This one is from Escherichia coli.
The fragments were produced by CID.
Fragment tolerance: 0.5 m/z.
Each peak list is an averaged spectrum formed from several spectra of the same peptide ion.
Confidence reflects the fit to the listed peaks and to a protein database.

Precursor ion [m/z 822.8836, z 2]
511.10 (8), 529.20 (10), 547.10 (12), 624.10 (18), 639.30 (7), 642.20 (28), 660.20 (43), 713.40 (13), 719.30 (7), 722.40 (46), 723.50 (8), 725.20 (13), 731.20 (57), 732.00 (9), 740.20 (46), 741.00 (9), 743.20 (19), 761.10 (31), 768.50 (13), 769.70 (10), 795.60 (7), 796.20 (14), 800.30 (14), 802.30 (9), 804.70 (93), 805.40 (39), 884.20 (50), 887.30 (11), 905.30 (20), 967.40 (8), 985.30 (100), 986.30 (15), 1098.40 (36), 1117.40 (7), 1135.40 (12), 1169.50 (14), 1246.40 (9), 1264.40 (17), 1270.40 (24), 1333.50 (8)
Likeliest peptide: TSSVTALTGSTEESQF (0.99)
Chemical formula: C68H109N17O30
Taxon: Escherichia coli
What each peak is:
  985.30 y9
  884.20 y8
  740.20 y6
  660.20 b7
  1098.40 y10
  642.20 b7-H2O
  1270.40 y12
  905.30 b10
  743.20 b8-H2O
  1264.40 b13
  986.30 y9 isotope
  1169.50 y11
  800.30 b9-H2O
  547.10 b6
  1135.40 b12
  887.30 b10-H2O
  529.20 b6-H2O
  1246.40 b13-H2O
  967.40 y9-H2O
  1333.50 b14-H2O
  639.30 y5
  1117.40 b12-H2O